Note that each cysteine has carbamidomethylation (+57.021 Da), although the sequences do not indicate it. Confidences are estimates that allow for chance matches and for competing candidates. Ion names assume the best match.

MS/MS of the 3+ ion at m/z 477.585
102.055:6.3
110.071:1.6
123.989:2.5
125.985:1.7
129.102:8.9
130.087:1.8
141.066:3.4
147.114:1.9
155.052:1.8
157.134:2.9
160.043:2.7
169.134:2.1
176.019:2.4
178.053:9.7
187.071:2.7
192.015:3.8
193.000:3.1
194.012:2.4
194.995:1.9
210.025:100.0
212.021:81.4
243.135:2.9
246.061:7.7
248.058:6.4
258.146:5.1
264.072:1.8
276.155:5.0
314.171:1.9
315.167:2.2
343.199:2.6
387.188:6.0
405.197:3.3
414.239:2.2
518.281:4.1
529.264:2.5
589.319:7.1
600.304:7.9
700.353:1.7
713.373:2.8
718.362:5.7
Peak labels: {"immonium E": 102.055, "y1-18": 129.102, "y1-17": 130.087, "y1": 147.114, "b2": 187.071, "a3": 258.146, "y2": 276.155, "y3-18": 387.188, "y3": 405.197, "b4": 414.239, "y4": 518.281, "b5": 529.264, "y5": 589.319, "b6": 600.304, "y6-18": 700.353, "b7": 713.373, "y6": 718.362}
Suggested sequence: ADVKDALEALEEK 99%
Formula: C61H103N15O24 | Calculated monoisotopic mass: 1429.7300 Da | Matched intensity: 23% | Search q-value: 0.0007 | Observed mass: 1429.733 Da | Order taken from the database: A1-D2, V3-K4

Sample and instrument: Digested with trypsin. Spectra were acquired by HCD fragmentation; the instrument was Q Exactive.